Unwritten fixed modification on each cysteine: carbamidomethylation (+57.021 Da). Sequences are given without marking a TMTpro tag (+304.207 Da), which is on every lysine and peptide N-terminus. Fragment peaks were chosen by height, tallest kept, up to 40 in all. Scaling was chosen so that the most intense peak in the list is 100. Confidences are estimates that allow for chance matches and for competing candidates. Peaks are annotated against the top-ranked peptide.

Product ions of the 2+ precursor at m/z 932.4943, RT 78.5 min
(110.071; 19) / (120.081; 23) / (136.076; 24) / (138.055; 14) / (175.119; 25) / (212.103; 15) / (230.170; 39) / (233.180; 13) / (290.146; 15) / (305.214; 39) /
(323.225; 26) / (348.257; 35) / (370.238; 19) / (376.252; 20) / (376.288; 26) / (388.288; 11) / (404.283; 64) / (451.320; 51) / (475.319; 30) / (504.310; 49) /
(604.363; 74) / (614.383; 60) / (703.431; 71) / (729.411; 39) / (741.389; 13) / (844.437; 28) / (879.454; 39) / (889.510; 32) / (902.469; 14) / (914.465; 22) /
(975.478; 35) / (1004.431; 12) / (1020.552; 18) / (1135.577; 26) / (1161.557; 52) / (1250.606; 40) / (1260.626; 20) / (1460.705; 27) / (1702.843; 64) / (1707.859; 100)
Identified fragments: 451.320: y1 | 614.383: y2 | 729.411: y3 | 844.437: y4 | 975.478: y5 | 1161.557: y6 | 1260.626: y7 | 1460.705: y9 | 404.283: b1 | 475.319: b2 | 604.363: b3 | 703.431: b4 | 889.510: b5 | 1020.552: b6 | 1135.577: b7 | 1250.606: b8 | 376.288: a1 | 136.076: imm. Y | 305.214: tag ion
Ranked matches:
1) VAEVWMDDYK - 99%
Elemental formula: C73[13C]14H132N14[15N]4O24S; Error: +0.4 ppm; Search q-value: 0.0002; Measured neutral mass: 1862.974 Da; Order not shown by the fragments: none

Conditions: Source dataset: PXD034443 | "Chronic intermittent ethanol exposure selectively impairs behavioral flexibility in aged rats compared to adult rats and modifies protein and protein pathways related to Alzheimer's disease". This sample is of Rattus norvegicus origin. Recorded for this sample: material: hippocampus; time: young adult (8 weeks old at start); tmt mix: ethanol gavage and water gavage rats; fraction: 24. Digestion enzyme: trypsin. Instrument of acquisition: Q Exactive HF.